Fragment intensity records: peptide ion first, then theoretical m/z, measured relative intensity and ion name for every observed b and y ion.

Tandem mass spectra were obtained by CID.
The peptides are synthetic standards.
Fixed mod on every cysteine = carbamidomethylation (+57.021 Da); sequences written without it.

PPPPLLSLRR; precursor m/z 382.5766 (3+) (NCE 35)
166.114 (I=1) y2^2
175.119 (I=42) y1
195.113 (I=72) b2
222.656 (I=3) y3^2
266.172 (I=14) y4^2
292.166 (I=1) b3
322.714 (I=9) y5^2
331.220 (I=4) y2
389.218 (I=16) b4
427.782 (I=104) y7^2
444.304 (I=5) y3
476.309 (I=968) y8^2
486.305 (I=65) b9^2
502.302 (I=33) b5
524.835 (I=999) y9^2
531.336 (I=19) y4
615.386 (I=7) b6
644.420 (I=3) y5
702.419 (I=3) b7
815.503 (I=1) b8
854.557 (I=5) y7
951.610 (I=1) y8

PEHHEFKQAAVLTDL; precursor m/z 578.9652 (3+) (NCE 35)
227.103 (I=6) b2
247.129 (I=100) y2
251.114 (I=3) b4^2
315.635 (I=20) b5^2
348.177 (I=70) y3
364.162 (I=6) b3
389.169 (I=8) b6^2
453.217 (I=12) b7^2
461.261 (I=72) y4
501.220 (I=21) b4
517.246 (I=13) b8^2
552.765 (I=39) b9^2
553.316 (I=17) y10^2
560.329 (I=46) y5
588.283 (I=38) b10^2
617.838 (I=5) y11^2
630.263 (I=21) b5
631.366 (I=19) y6
637.817 (I=423) b11^2
686.367 (I=20) y12^2
694.359 (I=590) b12^2
702.403 (I=10) y7
744.883 (I=662) b13^2
754.896 (I=22) y13^2
777.331 (I=23) b6
802.397 (I=999) b14^2
819.418 (I=3) y14^2
830.462 (I=3) y8
905.426 (I=3) b7
958.557 (I=4) y9
1033.485 (I=2) b8
1104.522 (I=2) b9
1105.625 (I=3) y10
1175.559 (I=3) b10
1234.668 (I=1) y11
1274.628 (I=1) b11

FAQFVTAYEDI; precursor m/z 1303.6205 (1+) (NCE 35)
494.240 (I=30) b4
539.235 (I=17) y4
593.308 (I=177) b5
610.272 (I=10) y5
694.356 (I=144) b6
711.320 (I=244) y6
765.393 (I=509) b7
810.388 (I=67) y7
928.456 (I=999) b8
957.456 (I=108) y8
1057.499 (I=924) b9
1085.515 (I=105) y9
1156.552 (I=17) y10
1172.526 (I=727) b10

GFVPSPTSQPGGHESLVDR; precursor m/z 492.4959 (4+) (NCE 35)
175.119 (I=46) y1
195.111 (I=6) y3^2
205.097 (I=75) b2
290.146 (I=15) y2
295.169 (I=4) y5^2
304.166 (I=116) b3
323.830 (I=9) y9^3
356.181 (I=307) y10^3
389.214 (I=27) y3
401.218 (I=23) b4
428.220 (I=96) y7^2
456.730 (I=62) y8^2
461.560 (I=116) y13^3
485.241 (I=70) y9^2
488.250 (I=2) b5
502.298 (I=14) y4
533.767 (I=999) y10^2
555.273 (I=379) y16^3
585.303 (I=23) b6
588.295 (I=289) y17^3
589.330 (I=66) y5
597.797 (I=406) y11^2
625.302 (I=41) b13^2
637.318 (I=34) y18^3
641.313 (I=20) y12^2
686.351 (I=16) b7
689.823 (I=13) b14^2
718.373 (I=11) y6
733.339 (I=3) b15^2
740.363 (I=10) y14^2
773.383 (I=9) b8
789.881 (I=27) b16^2
832.405 (I=1) y16^2
839.415 (I=3) b17^2
855.432 (I=12) y7
901.441 (I=30) b9
969.475 (I=1) y9

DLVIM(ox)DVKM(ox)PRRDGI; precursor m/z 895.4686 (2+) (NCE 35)
304.150 (I=13) y3
328.187 (I=58) b3
441.271 (I=59) b4
460.251 (I=97) y4
465.752 (I=31) b8^2
539.270 (I=15) b9^2
544.306 (I=785) y9^2
588.306 (I=15) b5
675.337 (I=135) y11^2
703.333 (I=171) b6
713.405 (I=139) y6
731.879 (I=127) y12^2
743.897 (I=213) b12^2
781.413 (I=42) y13^2
801.411 (I=999) b13^2
802.401 (I=78) b7
829.921 (I=250) b14^2
837.955 (I=643) y14^2
860.441 (I=202) y7
930.496 (I=19) b8
988.536 (I=8) y8
1087.604 (I=184) y9
1202.631 (I=54) y10
1330.686 (I=17) b11
1674.903 (I=12) y14

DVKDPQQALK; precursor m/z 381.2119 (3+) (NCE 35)
147.113 (I=15) y1
166.121 (I=1) y3^2
172.102 (I=2) b3^2
215.103 (I=124) b2
229.616 (I=2) b4^2
230.150 (I=8) y4^2
260.197 (I=10) y2
294.179 (I=1) y5^2
331.234 (I=44) y3
342.172 (I=50) b6^2
342.706 (I=196) y6^2
343.198 (I=196) b3
400.219 (I=11) y7^2
406.201 (I=34) b7^2
441.719 (I=35) b8^2
458.225 (I=63) b4
459.293 (I=122) y4
464.267 (I=999) y8^2
498.261 (I=34) b9^2
513.801 (I=16) y9^2
555.277 (I=4) b5
587.351 (I=3) y5
683.336 (I=7) b6
684.404 (I=6) y6
799.431 (I=6) y7
811.394 (I=1) b7
882.432 (I=1) b8
995.516 (I=1) b9

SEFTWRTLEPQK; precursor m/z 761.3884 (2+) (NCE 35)
217.082 (I=4) b2
275.171 (I=12) y2
358.203 (I=2) y6^2
364.150 (I=8) b3
372.224 (I=381) y3
404.193 (I=1) b6^2
436.253 (I=2) y7^2
465.198 (I=13) b4
501.267 (I=37) y4
511.259 (I=2) b8^2
529.293 (I=12) y8^2
575.780 (I=4) b9^2
579.817 (I=39) y9^2
614.351 (I=18) y5
624.306 (I=7) b10^2
651.277 (I=3) b5
653.351 (I=300) y10^2
688.336 (I=16) b11^2
715.398 (I=52) y6
717.872 (I=13) y11^2
807.378 (I=54) b6
871.500 (I=54) y7
908.426 (I=29) b7
1021.510 (I=173) b8
1057.579 (I=45) y8
1150.553 (I=999) b9
1158.627 (I=34) y9
1247.605 (I=17) b10
1305.695 (I=16) y10
1375.664 (I=101) b11

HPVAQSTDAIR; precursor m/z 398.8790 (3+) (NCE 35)
175.119 (I=55) y1
180.124 (I=6) y3^2
203.116 (I=2) b4^2
235.119 (I=38) b2
237.637 (I=58) y4^2
267.145 (I=304) b5^2
288.161 (I=389) y5^2
288.203 (I=389) y2
310.661 (I=229) b6^2
331.677 (I=180) y6^2
334.187 (I=57) b3
359.240 (I=253) y3
361.185 (I=356) b7^2
405.224 (I=80) b4
418.698 (I=217) b8^2
431.225 (I=14) y8^2
454.217 (I=109) b9^2
474.267 (I=999) y4
510.759 (I=50) b10^2
529.285 (I=20) y10^2
533.283 (I=193) b5
575.315 (I=228) y5
620.315 (I=95) b6
662.347 (I=219) y6
721.363 (I=24) b7
790.405 (I=1) y7
836.390 (I=8) b8
861.442 (I=1) y8
907.427 (I=5) b9

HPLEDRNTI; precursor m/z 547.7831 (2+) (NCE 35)
233.150 (I=6) y2
235.119 (I=373) b2
239.126 (I=1) b4^2
296.640 (I=1) b5^2
347.193 (I=3) y3
348.203 (I=15) b3
374.185 (I=1) y6^2
374.690 (I=3) b6^2
430.727 (I=4) y7^2
431.712 (I=14) b7^2
477.246 (I=25) b4
479.254 (I=999) y8^2
482.236 (I=123) b8^2
503.294 (I=73) y4
592.273 (I=24) b5
618.321 (I=60) y5
747.363 (I=169) y6
748.374 (I=68) b6
860.447 (I=467) y7
862.417 (I=7) b7
957.500 (I=267) y8
963.464 (I=1) b8

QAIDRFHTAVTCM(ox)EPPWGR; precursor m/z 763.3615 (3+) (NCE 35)
232.140 (I=112) y2
258.140 (I=27) y4^2
306.666 (I=83) y5^2
313.187 (I=23) b3
371.188 (I=14) y6^2
418.220 (I=61) y3
428.214 (I=23) b4
434.725 (I=39) b7^2
485.249 (I=112) b8^2
515.273 (I=92) y4
520.767 (I=295) b9^2
524.721 (I=77) y8^2
570.301 (I=218) b10^2
575.244 (I=170) y9^2
584.315 (I=33) b5
612.325 (I=999) y5
620.825 (I=136) b11^2
660.297 (I=41) y11^2
731.383 (I=589) b6
741.368 (I=485) y6
774.358 (I=111) b13^2
779.350 (I=71) y13^2
838.880 (I=450) b14^2
852.885 (I=161) y14^2
868.442 (I=67) b7
887.406 (I=100) b15^2
888.403 (I=207) y7
930.935 (I=114) y15^2
935.932 (I=15) b16^2
969.490 (I=26) b8
988.449 (I=56) y16^2
1028.972 (I=202) b17^2
1040.527 (I=37) b9
1044.991 (I=85) y17^2
1048.434 (I=225) y8
1057.483 (I=35) b18^2
1080.509 (I=32) y18^2
1139.596 (I=46) b10
1149.482 (I=300) y9
1240.643 (I=13) b11
1248.550 (I=127) y10
1319.587 (I=37) y11
1400.674 (I=15) b12
1420.635 (I=15) y12
1676.752 (I=10) b14

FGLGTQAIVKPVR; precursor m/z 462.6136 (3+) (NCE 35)
137.597 (I=1) y2^2
175.119 (I=7) y1
186.124 (I=2) y3^2
205.097 (I=453) b2
250.171 (I=7) y4^2
274.187 (I=25) y2
299.705 (I=18) y5^2
318.181 (I=244) b3
356.247 (I=16) y6^2
371.240 (I=51) y3
375.203 (I=41) b4
391.766 (I=41) y7^2
455.795 (I=56) y8^2
476.250 (I=9) b5
499.335 (I=32) y4
506.319 (I=267) y9^2
508.300 (I=2) b10^2
598.404 (I=53) y5
604.309 (I=5) b6
606.361 (I=1) b12^2
619.883 (I=999) y12^2
675.346 (I=7) b7
711.488 (I=13) y6
782.525 (I=10) y7
788.430 (I=3) b8
887.499 (I=6) b9
910.583 (I=1) y8
1011.631 (I=1) y9